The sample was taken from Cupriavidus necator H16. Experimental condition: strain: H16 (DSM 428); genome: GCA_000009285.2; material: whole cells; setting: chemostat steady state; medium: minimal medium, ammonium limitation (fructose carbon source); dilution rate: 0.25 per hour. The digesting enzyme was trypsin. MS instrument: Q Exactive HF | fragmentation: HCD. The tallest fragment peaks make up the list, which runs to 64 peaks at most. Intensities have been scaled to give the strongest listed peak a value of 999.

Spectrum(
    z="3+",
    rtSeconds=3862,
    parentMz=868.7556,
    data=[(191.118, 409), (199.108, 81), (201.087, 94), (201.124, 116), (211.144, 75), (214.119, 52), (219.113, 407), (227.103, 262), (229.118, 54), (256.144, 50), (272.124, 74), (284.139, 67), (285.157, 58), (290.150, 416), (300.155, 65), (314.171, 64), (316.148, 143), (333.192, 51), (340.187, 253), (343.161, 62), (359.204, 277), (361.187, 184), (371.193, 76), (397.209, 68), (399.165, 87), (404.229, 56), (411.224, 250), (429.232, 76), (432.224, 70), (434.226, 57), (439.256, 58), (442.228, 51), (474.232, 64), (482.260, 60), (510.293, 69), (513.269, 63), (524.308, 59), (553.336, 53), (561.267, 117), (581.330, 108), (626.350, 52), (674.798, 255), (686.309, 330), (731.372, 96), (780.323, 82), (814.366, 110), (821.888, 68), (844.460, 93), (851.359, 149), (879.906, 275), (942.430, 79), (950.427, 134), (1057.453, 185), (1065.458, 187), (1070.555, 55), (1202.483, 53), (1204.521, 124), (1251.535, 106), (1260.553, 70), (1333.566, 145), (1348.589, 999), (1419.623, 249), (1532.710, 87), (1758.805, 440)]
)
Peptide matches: {"SIDILAYGEPLVEFN[Deamidated]QQPDDPSR": "very high"}
Mods: deamidation on N15
Matched intensity: 26%
Bond coverage: 12 of 22
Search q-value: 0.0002
Protein match: 2-Keto-3-deoxygluconate kinase (kdgK, Q0K1X2)
Organism: Cupriavidus necator
Precursor neutral mass: 2603.245 Da
Annotated peaks: b2+ = 201.124 | b3+ = 316.148 | int EPL = 340.187 | y3+ = 359.204 | int GEPL = 397.209 | b4-H2O+ = 411.224 | b4+ = 429.232 | int EPLV = 439.256 | y4+ = 474.232 | b5-H2O+ = 524.308 | y6+ = 686.309 | y7+ = 814.366 | y14++ = 821.888 | y8+ = 942.430 | y9+ = 1057.453 | y10+ = 1204.521 | y11+ = 1333.566